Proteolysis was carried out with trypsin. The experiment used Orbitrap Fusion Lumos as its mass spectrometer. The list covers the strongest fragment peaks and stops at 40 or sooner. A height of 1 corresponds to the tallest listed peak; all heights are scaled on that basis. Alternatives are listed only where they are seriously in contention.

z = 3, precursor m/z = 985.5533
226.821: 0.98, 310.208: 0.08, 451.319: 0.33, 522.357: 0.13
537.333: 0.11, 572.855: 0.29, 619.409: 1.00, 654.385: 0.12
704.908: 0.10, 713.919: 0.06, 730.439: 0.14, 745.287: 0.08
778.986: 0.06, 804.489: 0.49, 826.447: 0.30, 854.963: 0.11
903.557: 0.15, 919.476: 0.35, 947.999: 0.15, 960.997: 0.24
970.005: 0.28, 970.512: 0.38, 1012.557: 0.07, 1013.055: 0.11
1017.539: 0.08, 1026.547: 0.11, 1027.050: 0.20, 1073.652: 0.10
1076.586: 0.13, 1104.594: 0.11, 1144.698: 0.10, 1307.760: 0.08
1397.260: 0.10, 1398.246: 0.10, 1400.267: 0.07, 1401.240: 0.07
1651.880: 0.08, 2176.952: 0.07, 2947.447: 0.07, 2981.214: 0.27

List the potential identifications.
(tmtpro)-RTTPSIIAYTQDGETLVGQPAK(tmtpro)
Posterior probability: 99%

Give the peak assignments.
y3++ = 310.208; y1 = 451.319; y2 = 522.357; b7++ = 537.333; b8++ = 572.855; y3 = 619.409; b9++ = 654.385; b10++ = 704.908; y4-NH3 = 730.439; y5 = 804.489; b12++ = 826.447; b13++ = 854.963; y6 = 903.557; b14++ = 919.476; b15-H2O++ = 960.997; b15++ = 970.005; b15++ M+1 = 970.512; b16-H2O++ = 1017.539; b16++ = 1026.547; b16++ M+1 = 1027.050; b7 = 1073.652; b18++ = 1104.594; b8 = 1144.698; b9 = 1307.760; b12 = 1651.880

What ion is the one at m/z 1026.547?
Ion: b16++. m/z: 1026.547. Corresponds to the first 16 residues (RTTPSIIAYTQDGETL), charge 2+.

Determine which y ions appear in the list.
y1, y2, y3, y5 and y6.